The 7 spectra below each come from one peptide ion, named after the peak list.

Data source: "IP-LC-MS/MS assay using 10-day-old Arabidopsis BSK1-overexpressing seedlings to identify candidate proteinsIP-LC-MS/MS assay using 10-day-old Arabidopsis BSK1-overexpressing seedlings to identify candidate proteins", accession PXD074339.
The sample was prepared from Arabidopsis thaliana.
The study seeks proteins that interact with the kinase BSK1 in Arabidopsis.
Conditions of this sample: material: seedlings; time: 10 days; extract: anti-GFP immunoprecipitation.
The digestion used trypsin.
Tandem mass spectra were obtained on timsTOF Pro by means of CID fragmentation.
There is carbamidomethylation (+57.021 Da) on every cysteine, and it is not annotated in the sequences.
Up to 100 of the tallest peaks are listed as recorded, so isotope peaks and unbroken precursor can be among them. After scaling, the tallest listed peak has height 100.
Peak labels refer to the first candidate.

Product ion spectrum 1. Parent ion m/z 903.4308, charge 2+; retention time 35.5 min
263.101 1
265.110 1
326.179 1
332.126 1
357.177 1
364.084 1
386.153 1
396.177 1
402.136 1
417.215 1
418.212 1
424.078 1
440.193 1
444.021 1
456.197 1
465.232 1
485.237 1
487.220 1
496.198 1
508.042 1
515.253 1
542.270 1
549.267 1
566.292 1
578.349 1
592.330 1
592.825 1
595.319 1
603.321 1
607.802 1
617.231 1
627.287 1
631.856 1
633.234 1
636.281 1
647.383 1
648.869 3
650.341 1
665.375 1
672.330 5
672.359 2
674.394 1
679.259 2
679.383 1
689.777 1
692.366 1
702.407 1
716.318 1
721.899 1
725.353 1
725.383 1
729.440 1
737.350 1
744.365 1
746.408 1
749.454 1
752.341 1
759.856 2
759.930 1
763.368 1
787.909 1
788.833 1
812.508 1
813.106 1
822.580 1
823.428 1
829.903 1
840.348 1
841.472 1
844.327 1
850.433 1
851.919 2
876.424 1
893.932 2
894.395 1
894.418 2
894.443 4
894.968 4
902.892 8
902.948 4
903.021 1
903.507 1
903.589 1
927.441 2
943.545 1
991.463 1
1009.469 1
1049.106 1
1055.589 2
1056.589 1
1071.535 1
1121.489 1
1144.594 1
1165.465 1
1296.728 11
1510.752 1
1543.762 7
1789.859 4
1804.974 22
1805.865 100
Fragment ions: 927.441 (y9); 672.330 (y13++); 1543.762 (y15); 829.903 (y16++); 263.101 (b2); 763.368 (y15-H2O++); 332.126 (b3-H2O); 894.418 (precursor-H2O++); 1805.865 (precursor)
Rank 1: FDSINSSKDFGGAAFSR (probable, 90%)

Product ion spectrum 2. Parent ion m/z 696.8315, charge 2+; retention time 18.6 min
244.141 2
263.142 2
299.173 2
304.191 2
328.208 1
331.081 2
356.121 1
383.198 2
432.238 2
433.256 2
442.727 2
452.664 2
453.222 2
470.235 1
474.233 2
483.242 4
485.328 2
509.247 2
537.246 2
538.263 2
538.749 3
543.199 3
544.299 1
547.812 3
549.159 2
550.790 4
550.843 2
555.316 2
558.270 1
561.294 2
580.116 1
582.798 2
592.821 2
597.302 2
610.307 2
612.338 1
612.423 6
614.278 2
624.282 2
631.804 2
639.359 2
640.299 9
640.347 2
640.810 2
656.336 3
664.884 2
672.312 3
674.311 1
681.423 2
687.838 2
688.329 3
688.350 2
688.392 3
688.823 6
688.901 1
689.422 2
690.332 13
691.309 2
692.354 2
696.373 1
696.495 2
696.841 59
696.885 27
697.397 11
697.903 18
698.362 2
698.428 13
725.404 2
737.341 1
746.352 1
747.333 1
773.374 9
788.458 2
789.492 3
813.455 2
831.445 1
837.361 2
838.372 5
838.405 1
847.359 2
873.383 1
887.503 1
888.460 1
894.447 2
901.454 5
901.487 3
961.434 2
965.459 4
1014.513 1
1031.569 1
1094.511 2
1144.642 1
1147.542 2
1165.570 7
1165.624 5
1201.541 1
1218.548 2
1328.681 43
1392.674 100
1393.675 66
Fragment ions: 432.238 (y3); 690.332 (y5); 837.361 (y6); 965.459 (y7); 640.299 (y10++); 961.434 (b8); 1218.548 (b10); 672.312 (y5-H2O); 901.454 (y7-CH4SO); 474.233 (y7-H2O++); 538.263 (y8-H2O++); 538.749 (y8-NH3++); 1147.542 (y9-NH3); 1201.541 (b10-NH3); 687.838 (precursor-H2O++); 688.329 (precursor-NH3++); 696.841 (precursor++); 1392.674 (precursor); 1393.675 (precursor iso1)
Rank 1: IDAQKM(+15.99)EEWAR (probable, 90%)

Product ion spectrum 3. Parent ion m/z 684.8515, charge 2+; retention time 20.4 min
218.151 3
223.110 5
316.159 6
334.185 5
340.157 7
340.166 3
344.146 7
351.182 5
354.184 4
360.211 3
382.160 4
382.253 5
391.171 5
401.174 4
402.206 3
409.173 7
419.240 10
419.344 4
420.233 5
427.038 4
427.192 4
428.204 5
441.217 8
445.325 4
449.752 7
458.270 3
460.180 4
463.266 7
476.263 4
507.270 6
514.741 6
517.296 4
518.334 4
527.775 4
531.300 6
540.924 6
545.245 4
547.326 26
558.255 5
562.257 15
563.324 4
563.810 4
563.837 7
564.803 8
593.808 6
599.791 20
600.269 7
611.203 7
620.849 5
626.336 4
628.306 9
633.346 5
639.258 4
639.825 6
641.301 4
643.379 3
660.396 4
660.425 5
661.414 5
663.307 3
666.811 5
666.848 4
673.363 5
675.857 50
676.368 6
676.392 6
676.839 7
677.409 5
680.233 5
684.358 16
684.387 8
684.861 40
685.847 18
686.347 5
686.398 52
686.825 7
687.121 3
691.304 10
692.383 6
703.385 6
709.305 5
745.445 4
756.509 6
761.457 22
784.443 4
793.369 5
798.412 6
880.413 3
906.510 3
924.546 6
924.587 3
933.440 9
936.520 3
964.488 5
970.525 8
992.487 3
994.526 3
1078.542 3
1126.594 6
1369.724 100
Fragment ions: 547.326 (y5); 660.396 (y6); 761.457 (y7); 1126.594 (y10); 709.305 (b6); 402.206 (y4-NH3); 643.379 (y6-NH3); 906.510 (y8-H2O); 994.526 (y9-NH3); 340.157 (b3-H2O); 427.192 (b4-H2O); 691.304 (b6-H2O); 933.440 (b8-NH3); 675.857 (precursor-H2O++); 684.861 (precursor++)
Rank 1: ELDSYTIKGTNK (probable, 90%)

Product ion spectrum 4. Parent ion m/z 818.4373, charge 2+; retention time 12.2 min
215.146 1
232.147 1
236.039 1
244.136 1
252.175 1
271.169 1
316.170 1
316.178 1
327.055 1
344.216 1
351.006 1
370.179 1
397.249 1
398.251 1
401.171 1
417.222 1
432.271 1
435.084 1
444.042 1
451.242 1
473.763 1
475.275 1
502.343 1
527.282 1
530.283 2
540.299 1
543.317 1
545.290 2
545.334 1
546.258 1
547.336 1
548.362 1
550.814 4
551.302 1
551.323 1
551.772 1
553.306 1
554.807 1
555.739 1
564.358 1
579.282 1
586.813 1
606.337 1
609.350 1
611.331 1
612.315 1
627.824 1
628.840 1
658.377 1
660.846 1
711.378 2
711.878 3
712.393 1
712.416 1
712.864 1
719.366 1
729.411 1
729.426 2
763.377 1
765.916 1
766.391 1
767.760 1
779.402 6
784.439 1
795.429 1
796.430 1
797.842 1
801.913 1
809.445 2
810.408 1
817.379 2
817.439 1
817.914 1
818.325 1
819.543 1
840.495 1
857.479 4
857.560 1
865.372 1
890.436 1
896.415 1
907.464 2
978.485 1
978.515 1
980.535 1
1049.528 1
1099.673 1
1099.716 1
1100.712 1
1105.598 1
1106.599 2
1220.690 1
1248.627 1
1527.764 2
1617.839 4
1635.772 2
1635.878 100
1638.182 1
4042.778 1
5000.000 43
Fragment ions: 232.147 (y2); 417.222 (y5); 779.402 (y8); 907.464 (y9); 1106.599 (y11); 660.846 (y13++); 711.378 (y14++); 215.146 (b2); 530.283 (b5); 729.426 (b7); 857.479 (b8); 890.436 (y9-NH3); 545.290 (y11-NH3++); 397.249 (b4-H2O); 712.393 (b7-NH3); 809.445 (precursor-H2O++); 1635.878 (precursor); 711.878 (y14++ iso1)
Rank 1: TITVDKAQPHQGGAGR (probable, 90%)

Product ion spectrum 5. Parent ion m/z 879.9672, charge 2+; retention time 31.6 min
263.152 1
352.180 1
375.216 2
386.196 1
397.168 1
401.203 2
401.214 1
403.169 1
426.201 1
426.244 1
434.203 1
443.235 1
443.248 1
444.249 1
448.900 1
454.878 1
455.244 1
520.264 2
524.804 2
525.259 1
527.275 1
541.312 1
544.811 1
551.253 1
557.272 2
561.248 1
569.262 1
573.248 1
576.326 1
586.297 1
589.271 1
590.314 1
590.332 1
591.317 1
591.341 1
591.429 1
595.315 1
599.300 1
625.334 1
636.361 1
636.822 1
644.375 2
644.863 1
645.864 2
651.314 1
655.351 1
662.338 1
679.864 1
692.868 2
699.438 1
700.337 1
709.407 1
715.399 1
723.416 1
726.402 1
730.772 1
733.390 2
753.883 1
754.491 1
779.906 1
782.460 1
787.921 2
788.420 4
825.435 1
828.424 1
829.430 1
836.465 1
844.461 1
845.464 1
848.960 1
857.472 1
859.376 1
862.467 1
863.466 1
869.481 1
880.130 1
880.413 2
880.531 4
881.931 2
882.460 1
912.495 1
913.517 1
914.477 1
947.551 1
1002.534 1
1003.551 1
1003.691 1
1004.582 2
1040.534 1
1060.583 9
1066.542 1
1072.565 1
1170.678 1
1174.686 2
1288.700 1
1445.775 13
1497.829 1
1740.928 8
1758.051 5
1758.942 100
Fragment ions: 590.314 (y5); 1003.551 (y9); 1060.583 (y10); 679.864 (y13++); 1445.775 (y14); 787.921 (y15++); 844.461 (y16++); 401.203 (b4); 586.297 (b6); 692.868 (b14++); 1497.829 (b15); 569.262 (b6-NH3); 520.264 (b11-NH3++); 1758.942 (precursor); 591.317 (y5 iso1); 788.420 (y15++ iso1)
Rank 1: ALESANLGGDKLNTIDK (probable, 90%)

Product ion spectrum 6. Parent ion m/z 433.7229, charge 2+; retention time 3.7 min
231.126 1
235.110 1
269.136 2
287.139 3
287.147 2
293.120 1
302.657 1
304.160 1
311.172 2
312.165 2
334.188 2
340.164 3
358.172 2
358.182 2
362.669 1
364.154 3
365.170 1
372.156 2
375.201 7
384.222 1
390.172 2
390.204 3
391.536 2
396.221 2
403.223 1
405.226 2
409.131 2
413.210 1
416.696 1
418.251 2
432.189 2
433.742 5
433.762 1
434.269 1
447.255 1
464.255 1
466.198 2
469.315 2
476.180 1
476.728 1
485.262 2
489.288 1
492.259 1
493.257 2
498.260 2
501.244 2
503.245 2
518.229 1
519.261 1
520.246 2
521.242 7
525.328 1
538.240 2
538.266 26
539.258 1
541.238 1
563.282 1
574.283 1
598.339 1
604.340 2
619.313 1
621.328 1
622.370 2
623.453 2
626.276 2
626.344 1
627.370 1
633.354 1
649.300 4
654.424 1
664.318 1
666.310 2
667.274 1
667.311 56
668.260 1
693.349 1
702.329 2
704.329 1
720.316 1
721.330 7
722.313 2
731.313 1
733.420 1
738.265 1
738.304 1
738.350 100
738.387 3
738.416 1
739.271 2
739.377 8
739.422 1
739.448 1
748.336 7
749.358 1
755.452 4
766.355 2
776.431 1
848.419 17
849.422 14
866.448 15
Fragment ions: 304.160 (y2); 375.201 (y3); 538.266 (y4); 667.311 (y5); 738.350 (y6); 563.282 (b5); 287.139 (y2-NH3); 358.172 (y3-NH3); 520.246 (y4-H2O); 521.242 (y4-NH3); 649.300 (y5-H2O); 721.330 (y6-NH3); 311.172 (b3-H2O); 866.448 (precursor); 235.110 (YA internal); 364.154 (AEY internal)
Rank 1: KAEYAER (confident, 99%)

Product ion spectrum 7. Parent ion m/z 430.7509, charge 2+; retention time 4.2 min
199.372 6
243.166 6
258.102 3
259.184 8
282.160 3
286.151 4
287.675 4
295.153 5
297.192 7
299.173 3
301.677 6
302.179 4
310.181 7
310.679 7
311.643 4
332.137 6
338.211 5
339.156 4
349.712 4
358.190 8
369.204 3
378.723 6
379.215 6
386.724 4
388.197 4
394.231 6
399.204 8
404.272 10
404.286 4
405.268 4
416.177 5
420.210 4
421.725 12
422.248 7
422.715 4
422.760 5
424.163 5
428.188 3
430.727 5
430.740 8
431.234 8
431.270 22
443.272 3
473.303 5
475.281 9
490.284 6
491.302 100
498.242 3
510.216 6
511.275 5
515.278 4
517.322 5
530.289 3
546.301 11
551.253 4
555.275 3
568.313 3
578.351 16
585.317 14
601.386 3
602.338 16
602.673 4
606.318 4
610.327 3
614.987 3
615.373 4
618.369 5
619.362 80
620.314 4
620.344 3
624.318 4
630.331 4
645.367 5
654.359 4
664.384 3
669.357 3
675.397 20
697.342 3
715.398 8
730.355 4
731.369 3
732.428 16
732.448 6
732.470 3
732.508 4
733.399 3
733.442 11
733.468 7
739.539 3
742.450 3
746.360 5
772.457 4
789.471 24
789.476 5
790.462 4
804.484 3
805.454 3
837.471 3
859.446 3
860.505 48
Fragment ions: 404.272 (y3); 491.302 (y4); 619.362 (y5); 310.181 (y5++); 732.448 (y6); 789.471 (y7); 602.338 (y5-NH3); 386.724 (y7-NH3++); 422.248 (precursor-NH3++); 860.505 (precursor); 299.173 (GLQ internal)
Rank 1: AGLQSTKR (probable, 90%)